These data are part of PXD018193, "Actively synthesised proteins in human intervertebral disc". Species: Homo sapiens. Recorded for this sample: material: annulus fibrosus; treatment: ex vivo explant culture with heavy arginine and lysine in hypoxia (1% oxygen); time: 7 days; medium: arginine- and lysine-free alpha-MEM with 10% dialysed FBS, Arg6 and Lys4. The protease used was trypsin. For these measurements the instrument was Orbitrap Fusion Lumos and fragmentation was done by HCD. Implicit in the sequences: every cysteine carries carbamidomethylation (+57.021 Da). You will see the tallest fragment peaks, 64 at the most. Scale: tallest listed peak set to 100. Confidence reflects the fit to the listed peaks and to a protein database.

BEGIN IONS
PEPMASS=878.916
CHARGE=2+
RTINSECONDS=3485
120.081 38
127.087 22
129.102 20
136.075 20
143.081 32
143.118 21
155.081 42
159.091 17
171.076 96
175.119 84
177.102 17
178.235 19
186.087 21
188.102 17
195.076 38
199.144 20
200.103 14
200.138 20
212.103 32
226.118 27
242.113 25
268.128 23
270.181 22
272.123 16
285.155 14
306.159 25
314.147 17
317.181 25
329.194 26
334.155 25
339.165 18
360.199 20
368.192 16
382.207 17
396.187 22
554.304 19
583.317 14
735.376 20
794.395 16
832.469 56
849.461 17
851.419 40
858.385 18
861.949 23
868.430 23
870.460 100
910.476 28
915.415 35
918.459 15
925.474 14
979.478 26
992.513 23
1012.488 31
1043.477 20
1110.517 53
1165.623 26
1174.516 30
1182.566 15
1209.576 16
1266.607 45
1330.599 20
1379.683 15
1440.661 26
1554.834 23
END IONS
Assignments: y1+ (175.119), y11-CH4SO+ (1110.517), y13-CH4SO+ (1266.607), y9-CH4SO+ (851.419), y9+ (915.415), y11+ (1174.516), y3+ (329.194), b11-NH3+ (979.478), b3+ (186.087), y13+ (1330.599), y10+ (1043.477), y8+ (858.385), b4+ (314.147), y8-CH4SO+ (794.395), y12-CH4SO+ (1209.576), y14-CH4SO+ (1379.683), b7+ (583.317)
Hits: {"GGAQLGVMQGPM[+15.9949]GPMGPR": "50%", "GGAQLGVMQGPMGPM[+15.9949]GPR": "25%", "GGAQLGVMQGP[+15.9949]MGPMGPR": "10%", "GGAQLGVMQGPMGP[+15.9949]MGPR": "10%"}
The doubt is over which residue is modified.
Species: Homo sapiens
Measured neutral mass: 1755.817 Da